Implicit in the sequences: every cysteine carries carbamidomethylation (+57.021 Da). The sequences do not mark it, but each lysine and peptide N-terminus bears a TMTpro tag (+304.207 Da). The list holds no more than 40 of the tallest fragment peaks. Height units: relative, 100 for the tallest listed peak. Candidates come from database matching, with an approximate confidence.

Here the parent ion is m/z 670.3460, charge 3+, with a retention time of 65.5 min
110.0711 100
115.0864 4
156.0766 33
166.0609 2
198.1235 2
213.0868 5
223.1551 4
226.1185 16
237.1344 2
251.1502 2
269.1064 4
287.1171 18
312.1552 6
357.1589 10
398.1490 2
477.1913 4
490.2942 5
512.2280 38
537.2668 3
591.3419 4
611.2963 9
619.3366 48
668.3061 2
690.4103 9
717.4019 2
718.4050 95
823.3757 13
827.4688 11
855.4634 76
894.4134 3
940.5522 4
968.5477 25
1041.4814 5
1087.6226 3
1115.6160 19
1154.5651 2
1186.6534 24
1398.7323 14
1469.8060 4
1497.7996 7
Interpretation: GGAEVHIFAPDVPQMH
Match probability: 99%
Monoisotopic mass: 2008.0161 Da
Precursor error: +0.0 ppm
Intensity explained: 98%
Precursor neutral mass: 2008.016 Da
Termini: one end was not made by the enzyme
Fragment assignments: 110.0711 immonium H, 156.0766 y1, 198.1235 PQ-CO internal, 213.0868 PD internal, 223.1551 HI-CO internal, 226.1185 PQ internal, 237.1344 VH internal, 251.1502 HI internal, 269.1064 y2-H2O, 287.1171 y2, 312.1552 PDV internal, 357.1589 PQM internal, 398.1490 y3-NH3, 490.2942 b3, 512.2280 y4, 537.2668 PDVPQ internal, 591.3419 a4, 611.2963 y5, 619.3366 b4, 668.3061 PDVPQM internal, 690.4103 a5, 718.4050 b5, 823.3757 y7, 827.4688 a6, 855.4634 b6, 894.4134 y8, 940.5522 a7, 968.5477 b7, 1041.4814 y9, 1087.6226 a8, 1115.6160 b8, 1154.5651 y10, 1186.6534 b9, 1398.7323 b11, 1469.8060 a12, 1497.7996 b12

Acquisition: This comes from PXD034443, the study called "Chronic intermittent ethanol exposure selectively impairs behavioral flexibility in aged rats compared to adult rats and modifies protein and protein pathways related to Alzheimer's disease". The analysed material came from Rattus norvegicus. Conditions of this sample: material: hippocampus; time: young adult (8 weeks old at start); tmt mix: ethanol gavage and water gavage rats; fraction: 20. Cleaved with trypsin. The instrument in this experiment was Q Exactive HF.